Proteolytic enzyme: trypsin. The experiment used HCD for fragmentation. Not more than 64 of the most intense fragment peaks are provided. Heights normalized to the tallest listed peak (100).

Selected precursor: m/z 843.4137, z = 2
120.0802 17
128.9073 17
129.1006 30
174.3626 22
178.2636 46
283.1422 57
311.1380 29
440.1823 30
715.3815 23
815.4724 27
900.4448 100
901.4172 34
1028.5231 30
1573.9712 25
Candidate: FYEFAKPNDENALK (confidence 90%)
Molecular formula: C78H112N18O24; Theoretical neutral mass: 1684.8097 Da; Intensity explained: 60%; Backbone bonds with an ion: 4 of 13; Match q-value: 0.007; Neutral mass: 1684.813 Da; Order not fixed by the main ion series: F1-Y2, F4-A5, P7-K14
Peak assignments: y8 at 900.44, y9 +K at 1028.52, b2 +FY at 311.14, b3 +E at 440.18, y1-H2O at 129.10, a2 at 283.14, imm. F at 120.08